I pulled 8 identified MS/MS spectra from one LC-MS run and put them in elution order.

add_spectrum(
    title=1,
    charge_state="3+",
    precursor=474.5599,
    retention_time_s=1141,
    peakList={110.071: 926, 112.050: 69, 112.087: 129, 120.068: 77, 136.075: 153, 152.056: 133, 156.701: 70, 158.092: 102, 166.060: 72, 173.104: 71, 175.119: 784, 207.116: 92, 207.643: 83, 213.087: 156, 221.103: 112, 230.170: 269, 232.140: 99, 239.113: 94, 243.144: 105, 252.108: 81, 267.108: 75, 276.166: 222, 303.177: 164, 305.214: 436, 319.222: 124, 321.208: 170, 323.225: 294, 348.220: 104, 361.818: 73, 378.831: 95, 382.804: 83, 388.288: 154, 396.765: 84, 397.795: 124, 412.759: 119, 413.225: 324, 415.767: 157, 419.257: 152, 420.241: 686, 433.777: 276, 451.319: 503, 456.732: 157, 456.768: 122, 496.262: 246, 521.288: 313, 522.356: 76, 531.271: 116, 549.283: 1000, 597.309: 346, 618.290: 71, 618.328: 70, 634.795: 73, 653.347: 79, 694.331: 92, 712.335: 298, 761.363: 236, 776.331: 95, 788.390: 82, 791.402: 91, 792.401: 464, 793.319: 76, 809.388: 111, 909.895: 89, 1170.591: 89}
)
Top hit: (tmtpro)-DEPDTM(ox)HTR (0.99)
Calculated monoisotopic mass: 1420.6577 Da; Mass error: +0.1 ppm; Bond coverage: 7 of 8; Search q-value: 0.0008
Fragment ions: 110.071 immonium H, 112.087 immonium R-NH3, 158.092 y1-NH3, 175.119 y1, 207.116 y3++, 276.166 y2, 305.214 cleaved tag, 413.225 y3, 420.241 b1, 496.262 y4-CH4SO, 521.288 a2, 531.271 b2-H2O, 549.283 b2, 597.309 y5-CH4SO, 712.335 y6-CH4SO, 761.363 b4, 776.331 y6, 809.388 y7-CH4SO

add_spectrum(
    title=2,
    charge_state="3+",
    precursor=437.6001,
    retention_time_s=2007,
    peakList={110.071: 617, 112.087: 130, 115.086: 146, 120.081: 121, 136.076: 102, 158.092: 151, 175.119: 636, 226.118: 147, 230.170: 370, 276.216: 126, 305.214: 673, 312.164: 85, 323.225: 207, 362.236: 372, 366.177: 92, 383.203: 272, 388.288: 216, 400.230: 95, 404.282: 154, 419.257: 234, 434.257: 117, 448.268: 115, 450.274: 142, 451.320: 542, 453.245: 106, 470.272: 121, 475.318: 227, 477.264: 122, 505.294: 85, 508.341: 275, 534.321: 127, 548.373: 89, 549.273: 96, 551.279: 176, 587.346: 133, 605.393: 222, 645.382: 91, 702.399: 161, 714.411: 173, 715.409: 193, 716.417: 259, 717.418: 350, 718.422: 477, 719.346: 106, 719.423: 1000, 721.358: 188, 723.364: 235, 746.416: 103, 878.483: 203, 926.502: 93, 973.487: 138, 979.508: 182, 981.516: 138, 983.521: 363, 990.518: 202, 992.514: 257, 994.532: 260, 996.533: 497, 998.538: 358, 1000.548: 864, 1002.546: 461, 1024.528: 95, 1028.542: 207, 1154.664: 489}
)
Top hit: (tmtpro)-GGMRPGK(tmtpro) (0.90)
Calculated monoisotopic mass: 1309.7786 Da; Mass error: -0.1 ppm; Bond coverage: 5 of 6; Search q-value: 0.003
Fragment ions: 112.087 immonium R-NH3, 305.214 cleaved tag, 362.236 b1, 419.257 b2, 451.320 y1, 508.341 y2, 605.393 y3

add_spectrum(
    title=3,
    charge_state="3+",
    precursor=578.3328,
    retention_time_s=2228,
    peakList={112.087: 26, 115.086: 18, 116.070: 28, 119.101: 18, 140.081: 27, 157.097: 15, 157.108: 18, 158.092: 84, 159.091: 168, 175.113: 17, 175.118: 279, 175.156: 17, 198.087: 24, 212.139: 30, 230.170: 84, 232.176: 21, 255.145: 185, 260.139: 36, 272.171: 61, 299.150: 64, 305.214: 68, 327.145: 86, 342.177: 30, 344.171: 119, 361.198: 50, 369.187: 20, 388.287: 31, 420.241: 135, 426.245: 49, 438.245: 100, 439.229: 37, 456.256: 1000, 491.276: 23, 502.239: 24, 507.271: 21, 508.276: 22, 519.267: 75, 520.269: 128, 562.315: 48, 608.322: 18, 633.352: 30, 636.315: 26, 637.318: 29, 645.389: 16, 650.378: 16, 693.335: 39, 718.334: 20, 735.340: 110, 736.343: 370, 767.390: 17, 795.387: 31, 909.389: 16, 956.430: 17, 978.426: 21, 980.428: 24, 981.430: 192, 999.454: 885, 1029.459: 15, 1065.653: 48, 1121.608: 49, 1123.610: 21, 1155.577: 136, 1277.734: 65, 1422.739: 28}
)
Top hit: (tmtpro)-DAAAK(tmtpro)PDPSPR (0.99)
Calculated monoisotopic mass: 1731.9765 Da; Mass error: +0.1 ppm; Bond coverage: 8 of 10; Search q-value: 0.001
Fragment ions: 112.087 immonium R-NH3, 157.108 y1-H2O, 158.092 y1-NH3, 175.118 y1, 255.145 y2-NH3, 272.171 y2, 305.214 cleaved tag, 342.177 y3-NH3, 420.241 b1, 438.245 y4-H2O, 439.229 y4-NH3, 456.256 y4, 491.276 b2, 562.315 b3, 633.352 b4, 645.389 int(K(tmtpro)PD), 1065.653 b5, 1277.734 b7
Probably mixed in: (tmtpro)-DSEGTWR/2 at m/z 577.79, with 361.198 y2, 507.271 b2, 519.267 y4, 636.315 b3, 693.335 b4, 735.340 y6

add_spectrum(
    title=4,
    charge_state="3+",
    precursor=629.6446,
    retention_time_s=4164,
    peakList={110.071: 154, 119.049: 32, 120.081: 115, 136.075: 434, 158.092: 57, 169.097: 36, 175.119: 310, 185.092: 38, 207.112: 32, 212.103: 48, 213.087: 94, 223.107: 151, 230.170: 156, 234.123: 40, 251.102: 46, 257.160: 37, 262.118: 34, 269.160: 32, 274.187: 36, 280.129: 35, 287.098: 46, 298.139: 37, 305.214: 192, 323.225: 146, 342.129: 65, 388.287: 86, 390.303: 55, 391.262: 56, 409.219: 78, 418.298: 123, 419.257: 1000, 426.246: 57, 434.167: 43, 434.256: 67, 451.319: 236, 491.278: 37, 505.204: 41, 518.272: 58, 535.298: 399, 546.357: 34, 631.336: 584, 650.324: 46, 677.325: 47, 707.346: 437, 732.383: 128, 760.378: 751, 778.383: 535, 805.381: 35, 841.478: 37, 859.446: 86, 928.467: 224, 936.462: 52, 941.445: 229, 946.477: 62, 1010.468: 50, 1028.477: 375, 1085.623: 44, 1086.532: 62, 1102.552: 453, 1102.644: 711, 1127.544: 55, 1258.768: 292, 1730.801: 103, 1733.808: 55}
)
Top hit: (tmtpro)-NPDEVSYAGDNFVR (0.99)
Calculated monoisotopic mass: 1885.9131 Da; Mass error: -0.6 ppm; Bond coverage: 11 of 13; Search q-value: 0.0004
Fragment ions: 120.081 immonium F, 136.075 immonium Y, 158.092 y1-NH3, 175.119 y1, 185.092 int(PD-CO), 213.087 int(PD), 223.107 int(SY-CO), 234.123 int(NF-CO), 251.102 int(SY), 257.160 y2-NH3, 262.118 int(NF), 274.187 y2, 287.098 int(GDN), 305.214 cleaved tag, 342.129 int(PDE), 391.262 a1, 419.257 b1, 434.167 int(GDNF), 518.272 y4-NH3, 535.298 y4, 631.336 b3, 650.324 y5, 707.346 y6, 732.383 a4, 760.378 b4, 778.383 y7, 859.446 b5, 928.467 b6-H2O, 941.445 y8, 946.477 b6, 1010.468 y9-H2O, 1028.477 y9, 1127.544 y10

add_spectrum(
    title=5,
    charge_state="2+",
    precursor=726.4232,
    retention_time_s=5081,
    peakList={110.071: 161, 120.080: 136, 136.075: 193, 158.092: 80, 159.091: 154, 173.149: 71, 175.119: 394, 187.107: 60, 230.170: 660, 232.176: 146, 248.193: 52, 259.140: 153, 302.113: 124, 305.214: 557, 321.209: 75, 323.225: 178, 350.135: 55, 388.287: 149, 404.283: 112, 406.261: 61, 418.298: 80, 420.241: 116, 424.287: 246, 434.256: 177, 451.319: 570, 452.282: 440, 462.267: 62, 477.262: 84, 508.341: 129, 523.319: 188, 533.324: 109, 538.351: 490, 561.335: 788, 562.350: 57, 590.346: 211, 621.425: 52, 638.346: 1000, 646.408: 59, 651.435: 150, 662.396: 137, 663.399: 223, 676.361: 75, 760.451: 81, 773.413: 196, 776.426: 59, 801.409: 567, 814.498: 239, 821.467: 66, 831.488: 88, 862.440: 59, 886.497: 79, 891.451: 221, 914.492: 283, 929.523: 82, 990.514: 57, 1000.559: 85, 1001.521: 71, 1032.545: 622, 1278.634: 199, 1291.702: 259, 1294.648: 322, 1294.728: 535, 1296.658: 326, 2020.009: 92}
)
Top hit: (tmtpro)-FADYISK(tmtpro) (0.99)
Calculated monoisotopic mass: 1450.8317 Da; Mass error: +0.1 ppm; Bond coverage: 6 of 6; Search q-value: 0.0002
Fragment ions: 120.080 immonium F, 136.075 immonium Y, 305.214 cleaved tag, 350.135 int(ADY), 424.287 a1, 451.319 y1, 452.282 b1, 523.319 b2, 538.351 y2, 638.346 b3, 651.435 y3, 773.413 a4, 801.409 b4, 814.498 y4, 886.497 a5, 914.492 b5, 929.523 y5, 1000.559 y6, 1001.521 b6
Probably mixed in: (tmtpro)-EVLNALGK(tmtpro)/2 at m/z 726.46, with 508.341 y2, 533.324 b2, 621.425 y3, 646.408 b3, 760.451 b4, 831.488 b5

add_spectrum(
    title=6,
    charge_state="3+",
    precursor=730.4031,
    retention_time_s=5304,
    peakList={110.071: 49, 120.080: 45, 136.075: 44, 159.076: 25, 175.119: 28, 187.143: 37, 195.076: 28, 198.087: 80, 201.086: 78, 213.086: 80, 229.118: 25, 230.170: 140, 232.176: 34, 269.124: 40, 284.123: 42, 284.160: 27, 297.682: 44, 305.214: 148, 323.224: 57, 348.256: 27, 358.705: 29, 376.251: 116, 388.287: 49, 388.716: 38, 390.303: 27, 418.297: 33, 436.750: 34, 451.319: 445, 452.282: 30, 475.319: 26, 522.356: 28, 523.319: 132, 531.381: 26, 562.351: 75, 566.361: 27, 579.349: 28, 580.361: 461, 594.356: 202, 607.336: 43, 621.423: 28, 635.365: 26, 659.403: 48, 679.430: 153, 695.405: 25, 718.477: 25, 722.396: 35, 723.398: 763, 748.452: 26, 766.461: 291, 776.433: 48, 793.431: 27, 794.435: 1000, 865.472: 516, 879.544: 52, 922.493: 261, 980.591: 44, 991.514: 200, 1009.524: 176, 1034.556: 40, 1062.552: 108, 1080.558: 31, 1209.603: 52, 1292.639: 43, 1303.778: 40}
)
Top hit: (tmtpro)-AFAEAAGSAETLSVEK(tmtpro) (0.99)
Calculated monoisotopic mass: 2188.1873 Da; Mass error: +0.1 ppm; Bond coverage: 15 of 15; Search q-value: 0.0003
Fragment ions: 120.080 immonium F, 159.076 int(SA), 201.086 int(AE), 229.118 int(VE), 305.214 cleaved tag, 348.256 a1, 376.251 b1, 451.319 y1, 523.319 b2, 562.351 y2-H2O, 566.361 a3, 580.361 y2, 594.356 b3, 679.430 y3, 695.405 a4, 723.398 b4, 748.452 y4-H2O, 766.461 y4, 794.435 b5, 865.472 b6, 879.544 y5, 922.493 b7, 980.591 y6, 991.514 b8-H2O, 1009.524 b8, 1062.552 b9-H2O, 1080.558 b9, 1209.603 b10, 1292.639 b11-H2O

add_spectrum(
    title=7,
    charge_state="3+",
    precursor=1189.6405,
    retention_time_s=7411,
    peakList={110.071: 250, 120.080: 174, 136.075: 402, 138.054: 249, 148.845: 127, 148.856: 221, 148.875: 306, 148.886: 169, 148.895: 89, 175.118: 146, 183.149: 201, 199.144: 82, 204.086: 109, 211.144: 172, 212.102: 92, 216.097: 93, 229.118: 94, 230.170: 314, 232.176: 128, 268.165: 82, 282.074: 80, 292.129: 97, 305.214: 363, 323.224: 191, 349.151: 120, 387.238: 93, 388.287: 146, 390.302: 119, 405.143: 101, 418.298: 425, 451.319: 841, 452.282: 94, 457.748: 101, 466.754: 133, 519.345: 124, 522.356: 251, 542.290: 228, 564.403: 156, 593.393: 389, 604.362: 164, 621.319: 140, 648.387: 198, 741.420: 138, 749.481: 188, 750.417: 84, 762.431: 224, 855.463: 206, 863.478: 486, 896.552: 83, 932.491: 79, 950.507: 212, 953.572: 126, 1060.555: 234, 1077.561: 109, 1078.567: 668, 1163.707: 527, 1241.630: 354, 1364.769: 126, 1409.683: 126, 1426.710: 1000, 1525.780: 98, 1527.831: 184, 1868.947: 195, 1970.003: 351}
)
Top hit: (tmtpro)-ITENTSQYQGVVVYSMADIPLGFGVAAK(tmtpro) (0.99)
Calculated monoisotopic mass: 3565.8988 Da; Mass error: +0.3 ppm; Bond coverage: 17 of 27; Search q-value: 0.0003
Fragment ions: 120.080 immonium F, 136.075 immonium Y, 183.149 int(IP-CO), 199.144 int(VV), 211.144 int(IP), 216.097 int(NT), 229.118 int(DI), 268.165 int(PLG), 292.129 int(QY), 305.214 cleaved tag, 349.151 int(YQG), 390.302 a1, 405.143 int(SMAD), 418.298 b1, 451.319 y1, 519.345 b2, 522.356 y2, 593.393 y3, 648.387 b3, 749.481 y5, 762.431 b4, 863.478 b5, 896.552 y6, 932.491 b6-H2O, 950.507 b6, 953.572 y7, 1060.555 b7-H2O, 1078.567 b7, 1163.707 y9, 1241.630 b8, 1409.683 b10-NH3, 1426.710 b10, 1525.780 b11

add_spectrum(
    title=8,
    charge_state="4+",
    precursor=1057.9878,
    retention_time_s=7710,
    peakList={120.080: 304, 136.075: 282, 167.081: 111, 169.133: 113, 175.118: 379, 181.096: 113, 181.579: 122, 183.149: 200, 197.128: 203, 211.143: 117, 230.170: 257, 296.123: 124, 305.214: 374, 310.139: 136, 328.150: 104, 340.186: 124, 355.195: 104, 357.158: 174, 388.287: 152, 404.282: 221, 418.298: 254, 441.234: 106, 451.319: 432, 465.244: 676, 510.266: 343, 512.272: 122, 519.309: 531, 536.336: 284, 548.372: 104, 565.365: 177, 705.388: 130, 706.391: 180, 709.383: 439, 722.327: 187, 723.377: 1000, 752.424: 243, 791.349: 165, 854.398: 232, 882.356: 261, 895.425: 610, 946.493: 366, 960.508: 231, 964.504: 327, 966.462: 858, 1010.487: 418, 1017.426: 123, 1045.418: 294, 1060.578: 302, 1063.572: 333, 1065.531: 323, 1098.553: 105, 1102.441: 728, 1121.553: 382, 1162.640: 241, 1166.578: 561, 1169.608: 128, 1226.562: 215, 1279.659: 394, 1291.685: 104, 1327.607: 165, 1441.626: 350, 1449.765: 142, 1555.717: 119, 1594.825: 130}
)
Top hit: (tmtpro)-C(cam)PC(cam)C(cam)YGPLEC(cam)PVFPTELAFALDTSEGVTQDTFSR (0.90)
Calculated monoisotopic mass: 4227.9222 Da; Mass error: -0.0 ppm; Bond coverage: 13 of 33; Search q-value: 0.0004
Fragment ions: 120.080 immonium F, 136.075 immonium Y, 175.118 y1, 305.214 cleaved tag, 310.139 int(PTE-H2O), 328.150 int(PTE), 340.186 int(PLE), 357.158 int(C(cam)PV), 441.234 int(PTEL), 465.244 b1, 510.266 y4, 512.272 int(PTELA), 722.327 b3, 854.398 y7, 882.356 b4, 1010.487 y9, 1017.426 a5, 1045.418 b5, 1102.441 b6, 1226.562 y11, 1327.607 y12, 1441.626 b9, 1555.717 y14

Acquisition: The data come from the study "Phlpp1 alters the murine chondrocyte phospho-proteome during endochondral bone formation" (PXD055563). The sample was obtained from Mus musculus. Recorded for this sample: material: chondrocytes; extract: total protein (unenriched); fraction: 01. Protease: trypsin. Measured on Orbitrap Fusion Lumos.